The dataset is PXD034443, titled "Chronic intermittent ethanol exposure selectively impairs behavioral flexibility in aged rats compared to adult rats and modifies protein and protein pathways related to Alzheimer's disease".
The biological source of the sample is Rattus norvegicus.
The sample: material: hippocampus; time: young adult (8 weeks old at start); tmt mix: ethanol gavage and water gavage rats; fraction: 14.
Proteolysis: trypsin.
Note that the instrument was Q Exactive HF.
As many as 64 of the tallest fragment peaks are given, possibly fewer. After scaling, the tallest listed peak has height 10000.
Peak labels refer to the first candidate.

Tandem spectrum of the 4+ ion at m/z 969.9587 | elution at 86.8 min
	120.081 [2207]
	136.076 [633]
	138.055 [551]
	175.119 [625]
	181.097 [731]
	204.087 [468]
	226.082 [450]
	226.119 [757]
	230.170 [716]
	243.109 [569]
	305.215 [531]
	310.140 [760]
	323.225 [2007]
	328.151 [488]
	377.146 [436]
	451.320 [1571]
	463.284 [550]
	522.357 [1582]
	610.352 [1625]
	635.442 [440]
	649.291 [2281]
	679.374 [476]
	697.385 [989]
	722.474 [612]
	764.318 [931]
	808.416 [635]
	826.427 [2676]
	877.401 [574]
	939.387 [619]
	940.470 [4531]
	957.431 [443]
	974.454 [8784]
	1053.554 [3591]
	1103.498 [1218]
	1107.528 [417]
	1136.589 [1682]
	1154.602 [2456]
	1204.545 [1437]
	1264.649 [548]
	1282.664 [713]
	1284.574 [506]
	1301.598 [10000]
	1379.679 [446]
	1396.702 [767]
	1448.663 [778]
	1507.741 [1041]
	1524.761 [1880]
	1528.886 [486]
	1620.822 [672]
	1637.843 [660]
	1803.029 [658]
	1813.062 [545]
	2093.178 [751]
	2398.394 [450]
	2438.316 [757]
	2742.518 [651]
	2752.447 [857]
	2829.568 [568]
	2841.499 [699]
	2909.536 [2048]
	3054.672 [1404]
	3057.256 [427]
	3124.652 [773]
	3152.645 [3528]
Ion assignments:
y1 175.119
y3²⁺ 181.097
y6 649.291
y7 764.318
y8 877.401
y9 974.454
y10 1103.498
y11 1204.545
y12 1301.598
y13 1448.663
b2 463.284
b3 610.352
b4 697.385
b5 826.427
b6 940.470
b7 1053.554
b8 1154.602
b9 1282.664
b10 1396.702
b11 1524.761
b12 1637.843
y9-NH3 957.431
y12-NH3 1284.574
b4-H2O 679.374
b5-H2O 808.416
b8-H2O 1136.589
b9-H2O 1264.649
b10-NH3 1379.679
b11-NH3 1507.741
b12-NH3 1620.822
int. QN 243.109
int. PTE-H2O 310.140
int. PTE 328.151
int. FDN 377.146
imm F 120.081
tag ion 305.215
Best hit: [TMTpro]-GTFSENLTQNQIDTAQFDNFPTEPLDSNSGER
Confidence: 99%
Other possibilities: nothing close
Formula: C159[13C]7H251N43[15N]2O62; Calculated monoisotopic mass: 3875.8047 Da; Precursor error: +0.3 ppm; Intensity explained: 70%; Bond coverage: 21 of 31; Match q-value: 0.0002; Neutral mass: 3875.806 Da; Stretches of unproven order: G1-T2, D13-N19, S27-S29, G30-E31